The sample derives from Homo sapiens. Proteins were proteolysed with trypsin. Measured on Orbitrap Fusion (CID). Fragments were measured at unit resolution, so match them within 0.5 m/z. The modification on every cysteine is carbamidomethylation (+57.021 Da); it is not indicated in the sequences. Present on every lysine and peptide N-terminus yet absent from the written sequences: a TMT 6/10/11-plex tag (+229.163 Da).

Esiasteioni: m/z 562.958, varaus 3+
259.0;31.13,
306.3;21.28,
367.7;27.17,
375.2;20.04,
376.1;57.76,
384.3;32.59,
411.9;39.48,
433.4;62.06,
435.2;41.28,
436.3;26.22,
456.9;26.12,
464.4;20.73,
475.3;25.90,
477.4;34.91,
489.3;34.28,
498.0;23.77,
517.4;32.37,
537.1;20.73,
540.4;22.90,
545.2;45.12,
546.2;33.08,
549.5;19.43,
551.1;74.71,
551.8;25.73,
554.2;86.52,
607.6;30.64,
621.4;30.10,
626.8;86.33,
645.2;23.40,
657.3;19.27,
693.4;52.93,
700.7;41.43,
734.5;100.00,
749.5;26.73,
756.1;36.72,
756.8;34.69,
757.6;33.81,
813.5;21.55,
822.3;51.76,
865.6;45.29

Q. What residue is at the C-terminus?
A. Arginine, written R.

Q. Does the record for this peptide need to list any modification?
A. No, none.

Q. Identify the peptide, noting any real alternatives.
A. {"DYLLMEEEFIR": "99%"}

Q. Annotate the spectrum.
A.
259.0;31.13 ?,
306.3;21.28 ?,
367.7;27.17 b4++,
375.2;20.04 ?,
376.1;57.76 ?,
384.3;32.59 ?,
411.9;39.48 y6++,
433.4;62.06 b5++,
435.2;41.28 y3,
436.3;26.22 ?,
456.9;26.12 ?,
464.4;20.73 ?,
475.3;25.90 ?,
477.4;34.91 y7++,
489.3;34.28 ?,
498.0;23.77 b6++,
517.4;32.37 ?,
537.1;20.73 ?,
540.4;22.90 ?,
545.2;45.12 ?,
546.2;33.08 ?,
549.5;19.43 ?,
551.1;74.71 ?,
551.8;25.73 ?,
554.2;86.52 ?,
607.6;30.64 ?,
621.4;30.10 b3,
626.8;86.33 b8++,
645.2;23.40 ?,
657.3;19.27 ?,
693.4;52.93 y5,
700.7;41.43 b9++,
734.5;100.00 b4,
749.5;26.73 ?,
756.1;36.72 ?,
756.8;34.69 b10++,
757.6;33.81 ?,
813.5;21.55 ?,
822.3;51.76 y6,
865.6;45.29 b5

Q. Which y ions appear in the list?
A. y3, y5, y6 and y7.

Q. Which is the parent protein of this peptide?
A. 26S proteasome regulatory subunit 4 (PSMC1, P62191), residues 70 to 80.